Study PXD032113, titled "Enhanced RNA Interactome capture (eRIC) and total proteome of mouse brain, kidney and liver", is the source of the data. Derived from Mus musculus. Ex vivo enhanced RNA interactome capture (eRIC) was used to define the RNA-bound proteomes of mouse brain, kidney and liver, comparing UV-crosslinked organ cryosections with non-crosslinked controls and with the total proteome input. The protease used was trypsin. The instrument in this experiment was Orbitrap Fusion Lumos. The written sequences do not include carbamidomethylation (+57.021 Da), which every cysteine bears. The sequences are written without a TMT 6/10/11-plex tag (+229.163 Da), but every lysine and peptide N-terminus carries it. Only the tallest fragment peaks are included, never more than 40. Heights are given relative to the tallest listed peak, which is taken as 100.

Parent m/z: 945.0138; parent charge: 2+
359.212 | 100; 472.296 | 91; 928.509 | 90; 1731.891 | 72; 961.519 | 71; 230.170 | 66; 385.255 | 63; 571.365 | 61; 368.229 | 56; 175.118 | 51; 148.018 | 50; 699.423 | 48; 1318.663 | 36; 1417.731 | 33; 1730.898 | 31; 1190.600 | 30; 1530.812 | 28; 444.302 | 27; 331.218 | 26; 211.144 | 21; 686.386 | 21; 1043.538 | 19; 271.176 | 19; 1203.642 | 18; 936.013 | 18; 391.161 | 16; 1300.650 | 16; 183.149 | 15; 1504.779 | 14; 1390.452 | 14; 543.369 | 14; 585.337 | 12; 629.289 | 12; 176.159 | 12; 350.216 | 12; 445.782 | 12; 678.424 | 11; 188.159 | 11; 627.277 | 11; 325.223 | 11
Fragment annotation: 175.118 y1 +R | 385.255 y3 +PL | 585.337 y5 +AE | 686.386 y6 +T | 928.509 y8 +IE | 1043.538 y9 +D | 1190.600 y10 +F | 1318.663 y11 +Q | 1417.731 y12 +V | 1530.812 y13 +L | 359.212 b1 +E | 472.296 b2 +L | 571.365 b3 +V | 699.423 b4 +Q | 961.519 b6 +FD | 1203.642 b8 +IE | 1504.779 b11 +TAE | 271.176 y2-17 | 368.229 y3-17 | 1300.650 y11-18 | 331.218 a1 | 444.302 a2 | 543.369 a3 | 936.013 precursor-18^2 | 183.149 internal-PL-28 | 211.144 internal-PL | 391.161 internal-QFD | 230.170 cleaved tag
Match: ELVQFDIETAEPLR 0.99
Molecular formula: C82[13C]4H138N19[15N]O27
Theoretical neutral mass: 1888.0145 Da
Precursor error: -0.8 ppm
Share of listed intensity explained: 81%
Bonds covered: 10 of 13
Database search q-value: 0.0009
Protein: Long-chain fatty acid transport protein 5 (Slc27a5, Q4LDG0)
Precursor neutral mass: 1888.013 Da